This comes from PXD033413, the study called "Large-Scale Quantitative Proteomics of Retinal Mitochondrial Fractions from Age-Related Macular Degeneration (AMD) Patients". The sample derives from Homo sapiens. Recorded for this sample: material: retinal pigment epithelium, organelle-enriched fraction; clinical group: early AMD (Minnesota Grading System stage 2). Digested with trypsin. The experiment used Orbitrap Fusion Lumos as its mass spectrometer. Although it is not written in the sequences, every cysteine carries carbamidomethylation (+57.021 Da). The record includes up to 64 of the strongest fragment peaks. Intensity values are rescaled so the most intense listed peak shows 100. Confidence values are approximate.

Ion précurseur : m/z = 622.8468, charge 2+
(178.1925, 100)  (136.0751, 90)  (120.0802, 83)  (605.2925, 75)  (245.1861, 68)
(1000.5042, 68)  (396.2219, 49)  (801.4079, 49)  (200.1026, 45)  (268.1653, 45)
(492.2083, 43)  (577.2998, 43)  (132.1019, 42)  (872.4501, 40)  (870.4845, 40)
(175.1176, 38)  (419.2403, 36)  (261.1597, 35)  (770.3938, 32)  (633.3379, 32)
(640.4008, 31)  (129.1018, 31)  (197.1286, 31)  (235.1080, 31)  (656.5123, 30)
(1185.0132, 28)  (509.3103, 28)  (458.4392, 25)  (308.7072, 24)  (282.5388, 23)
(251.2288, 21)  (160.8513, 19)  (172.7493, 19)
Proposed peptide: YAEQLPVAQII, 99%
PTMs: none | Elemental formula: C58H93N13O17 | Calculated monoisotopic mass: 1243.6812 Da | Error: -1.8 ppm | Explained intensity: 50% | Protein match: GPI-anchor transamidase (PIGK, Q92643) | Taxon: Homo sapiens | Neutral mass: 1243.679 Da | Order not shown by the fragments: Y1-A2, E3-Q4, P6-V7
Assigned peaks:
136.0751  immonium Y
605.2925  b5
245.1861  y2
1000.5042  b9
396.2219  int PVAQ
801.4079  b7
268.1653  int PVA
492.2083  b4
577.2998  a5
132.1019  y1
872.4501  b8
640.4008  y6
235.1080  b2
509.3103  int PVAQI